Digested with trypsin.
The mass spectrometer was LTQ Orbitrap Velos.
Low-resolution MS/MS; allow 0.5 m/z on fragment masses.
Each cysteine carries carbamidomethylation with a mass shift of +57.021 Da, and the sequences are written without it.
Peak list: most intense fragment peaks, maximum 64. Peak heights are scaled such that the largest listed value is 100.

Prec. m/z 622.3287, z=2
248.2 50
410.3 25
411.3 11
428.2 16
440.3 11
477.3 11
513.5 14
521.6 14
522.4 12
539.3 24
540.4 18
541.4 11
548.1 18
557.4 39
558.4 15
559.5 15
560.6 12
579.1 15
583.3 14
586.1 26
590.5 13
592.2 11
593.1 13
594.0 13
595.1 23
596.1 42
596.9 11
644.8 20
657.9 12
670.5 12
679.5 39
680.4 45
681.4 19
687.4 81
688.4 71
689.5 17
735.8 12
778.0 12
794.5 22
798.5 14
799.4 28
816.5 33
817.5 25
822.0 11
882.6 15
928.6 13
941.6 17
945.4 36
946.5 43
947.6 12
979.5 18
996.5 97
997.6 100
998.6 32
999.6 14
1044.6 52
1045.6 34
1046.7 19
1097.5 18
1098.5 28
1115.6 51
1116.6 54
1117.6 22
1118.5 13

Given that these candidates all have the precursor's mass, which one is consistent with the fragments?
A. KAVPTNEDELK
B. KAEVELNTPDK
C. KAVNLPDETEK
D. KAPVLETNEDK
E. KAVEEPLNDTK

Result: E, KAVEEPLNDTK.

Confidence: 0.99
Ions assigned: 248.2 = y2; 410.3 = b4-H2O; 428.2 = b4; 477.3 = y4; 539.3 = b5-H2O; 557.4 = b5; 558.4 = b5 M+1; 590.5 = y5; 687.4 = y6; 798.5 = y7-H2O; 799.4 = y7-NH3; 816.5 = y7; 945.4 = y8; 979.5 = b9-NH3; 996.5 = b9; 1044.6 = y9; 1045.6 = y9 M+1; 1097.5 = b10; 1098.5 = y10-NH3; 1115.6 = y10